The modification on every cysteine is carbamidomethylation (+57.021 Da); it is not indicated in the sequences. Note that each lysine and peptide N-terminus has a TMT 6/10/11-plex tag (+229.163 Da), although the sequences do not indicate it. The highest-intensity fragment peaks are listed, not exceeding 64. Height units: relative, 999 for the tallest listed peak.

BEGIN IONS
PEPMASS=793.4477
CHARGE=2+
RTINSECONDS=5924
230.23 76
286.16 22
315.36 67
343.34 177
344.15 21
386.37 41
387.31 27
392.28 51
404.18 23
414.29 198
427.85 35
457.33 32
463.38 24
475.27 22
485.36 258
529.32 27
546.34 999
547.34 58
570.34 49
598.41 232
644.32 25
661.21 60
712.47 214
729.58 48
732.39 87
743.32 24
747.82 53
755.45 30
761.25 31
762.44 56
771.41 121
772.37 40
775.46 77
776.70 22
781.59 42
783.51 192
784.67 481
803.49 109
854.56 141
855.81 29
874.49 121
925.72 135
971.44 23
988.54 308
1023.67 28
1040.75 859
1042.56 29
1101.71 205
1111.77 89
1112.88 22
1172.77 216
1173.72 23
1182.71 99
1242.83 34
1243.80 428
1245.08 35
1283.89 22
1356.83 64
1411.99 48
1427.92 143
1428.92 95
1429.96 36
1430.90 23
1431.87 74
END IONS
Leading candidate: LAALNAAADAATQR 99%
Mods: only the fixed ones | Precursor mass error: +1.4 ppm | Protein match: Phosphoenolpyruvate synthase (PAPYR_7372, A0ABQ8UFK7) | Residues: 1098-1111 | Taxon: Paratrimastix pyriformis | Neutral mass: 1584.881 Da
Marked peaks: 286.16 y2-NH3; 315.36 a1; 343.34 b1; 386.37 a2; 404.18 y3; 414.29 b2; 475.27 y4; 485.36 b3; 529.32 y5-NH3; 546.34 y5; 547.34 y5+i; 598.41 b4; 644.32 y6-NH3; 712.47 b5; 732.39 y7; 755.45 a6; 783.51 b6; 784.67 prec-H2O(2+); 803.49 y8; 854.56 b7; 874.49 y9; 925.72 b8; 971.44 y10-NH3; 988.54 y10; 1023.67 b9-NH3; 1040.75 b9; 1101.71 y11; 1111.77 b10; 1112.88 b10+i; 1172.77 y12; 1173.72 y12+i; 1182.71 b11; 1243.80 y13; 1283.89 b12

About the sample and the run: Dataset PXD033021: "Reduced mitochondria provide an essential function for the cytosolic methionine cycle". Taxon: Paratrimastix pyriformis. The sample: material: cells; tmt channels: differential centrifugation subcellular fractions (LOPIT). Proteolysis was carried out with trypsin. MS/MS on Orbitrap Fusion, fragmentation by CID. Fragment m/z values are accurate only to about 0.5.